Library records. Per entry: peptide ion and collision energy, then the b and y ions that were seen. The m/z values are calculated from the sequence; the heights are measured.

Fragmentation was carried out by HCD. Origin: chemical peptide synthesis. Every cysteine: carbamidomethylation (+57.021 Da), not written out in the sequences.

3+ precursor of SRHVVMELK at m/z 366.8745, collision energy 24
- 147.113: 284 = y1
- 191.103: 142 = b3++
- 240.638: 192 = b4++
- 244.140: 140 = b2
- 260.197: 449 = y2
- 290.172: 343 = b5++
- 310.178: 32 = y5++
- 355.692: 210 = b6++
- 381.199: 999 = b3
- 389.239: 105 = y3
- 420.213: 381 = b7++
- 476.755: 36 = b8++
- 480.268: 588 = b4
- 520.280: 633 = y4
- 579.336: 281 = b5
- 619.348: 470 = y5
- 710.377: 122 = b6
- 718.417: 54 = y6
- 839.419: 217 = b7

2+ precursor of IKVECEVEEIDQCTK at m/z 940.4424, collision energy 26
- 242.186: 455 = b2
- 470.297: 306 = b4
- 536.250: 351 = y4
- 651.277: 261 = y5
- 759.371: 412 = b6
- 819.853: 246 = y13++
- 858.439: 298 = b7
- 883.900: 829 = y14++
- 1022.446: 630 = y8
- 1121.514: 393 = y9
- 1229.608: 459 = b10
- 1250.557: 375 = y10
- 1344.635: 314 = b11
- 1410.588: 382 = y11
- 1539.630: 753 = y12
- 1638.699: 999 = y13

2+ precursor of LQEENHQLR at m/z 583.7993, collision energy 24
- 242.150: 542 = b2
- 288.203: 267 = y2
- 463.228: 437 = y7++
- 527.257: 477 = y8++
- 796.406: 284 = y6
- 925.449: 999 = y7

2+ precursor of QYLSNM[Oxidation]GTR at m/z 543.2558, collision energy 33
- 175.119: 91 = y1
- 240.615: 9 = y4++
- 276.167: 42 = y2
- 292.129: 170 = b2
- 297.637: 41 = y5++
- 333.188: 214 = y3
- 341.153: 67 = y6++
- 397.695: 116 = y7++
- 405.213: 97 = b3
- 479.227: 13 = y8++
- 480.223: 174 = y4
- 492.245: 3 = b4
- 594.266: 307 = y5
- 681.298: 999 = y6
- 794.383: 625 = y7
- 911.393: 4 = b8
- 957.446: 76 = y8